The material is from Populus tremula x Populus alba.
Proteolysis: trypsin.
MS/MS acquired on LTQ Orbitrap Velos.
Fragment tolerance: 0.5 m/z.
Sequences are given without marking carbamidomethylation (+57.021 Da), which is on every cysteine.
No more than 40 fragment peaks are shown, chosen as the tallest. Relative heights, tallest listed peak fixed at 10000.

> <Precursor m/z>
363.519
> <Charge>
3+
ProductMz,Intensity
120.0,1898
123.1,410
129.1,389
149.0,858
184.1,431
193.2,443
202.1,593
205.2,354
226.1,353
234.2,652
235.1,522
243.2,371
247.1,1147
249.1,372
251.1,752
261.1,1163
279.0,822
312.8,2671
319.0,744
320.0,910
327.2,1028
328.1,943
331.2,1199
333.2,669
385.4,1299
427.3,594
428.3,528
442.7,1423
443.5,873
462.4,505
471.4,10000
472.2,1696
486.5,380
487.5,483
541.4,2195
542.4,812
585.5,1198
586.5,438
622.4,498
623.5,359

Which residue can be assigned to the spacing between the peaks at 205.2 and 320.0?
The observed gap, 114.8, agrees with the residue mass of aspartate (D), 115.0.

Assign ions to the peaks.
{"y3 +PSK": 331.2, "y5 +YK": 622.4, "y6++ +F": 385.4, "y7++ +D": 442.7, "y8++ +G": 471.4, "b2 +FG": 205.2, "b3 +D": 320.0, "y1-H2O": 129.1, "F immonium": 120.0}

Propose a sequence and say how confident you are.
FGDFYKPSK
Estimated probability: 99%
Not ruled out: nothing close